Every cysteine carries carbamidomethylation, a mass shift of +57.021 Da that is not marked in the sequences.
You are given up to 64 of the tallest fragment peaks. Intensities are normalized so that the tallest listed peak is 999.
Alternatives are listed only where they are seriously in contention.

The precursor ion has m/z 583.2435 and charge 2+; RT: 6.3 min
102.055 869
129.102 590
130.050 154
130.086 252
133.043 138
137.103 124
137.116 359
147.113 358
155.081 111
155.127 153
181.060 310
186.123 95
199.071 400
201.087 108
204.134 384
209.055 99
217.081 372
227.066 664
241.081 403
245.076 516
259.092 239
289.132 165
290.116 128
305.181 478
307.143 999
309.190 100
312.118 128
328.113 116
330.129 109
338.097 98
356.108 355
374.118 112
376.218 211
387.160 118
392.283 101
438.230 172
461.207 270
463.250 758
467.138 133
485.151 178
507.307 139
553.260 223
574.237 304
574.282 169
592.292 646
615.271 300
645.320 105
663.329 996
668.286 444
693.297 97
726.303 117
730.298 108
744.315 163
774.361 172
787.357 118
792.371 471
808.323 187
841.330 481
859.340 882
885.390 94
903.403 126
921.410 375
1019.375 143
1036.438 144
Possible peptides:
1. EDEEAESATGK	almost certain
Mods: none
Elemental formula: C45H72N12O24
Calculated mass: 1164.4782 Da
Precursor mass error: -5.0 ppm
Intensity explained: 60%
Bond coverage: 10 of 10
From protein: Prothymosin alpha (PTMA, P06454)
Location: 79-89
Precursor neutral mass: 1164.472 Da
Order not shown by the fragments: none
Peaks accounted for: 102.055 = a1, 129.102 = y1-H2O, 130.086 = y1-NH3, 147.113 = y1, 186.123 = y2-H2O, 201.087 = internal EA, 204.134 = y2, 217.081 = a2, 227.066 = b2-H2O, 241.081 = internal EE-H2O, 245.076 = b2, 259.092 = internal EE, 305.181 = y3, 312.118 = internal EEA-H2O, 330.129 = internal EEA, 356.108 = b3-H2O, 374.118 = b3, 376.218 = y4, 461.207 = y9++, 463.250 = y5, 485.151 = b4-H2O, 574.237 = parent-H2O++, 574.282 = y6-H2O, 592.292 = y6, 645.320 = y7-H2O, 663.329 = y7, 774.361 = y8-H2O, 792.371 = y8, 903.403 = y9-H2O, 921.410 = y9, 1019.375 = b10, 1036.438 = y10

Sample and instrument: The sample is from Homo sapiens. The sample: strain: HEK293; material: cells; extract: total proteome; method: SILAC labelling; fraction: 04. Precursor fragmentation: HCD.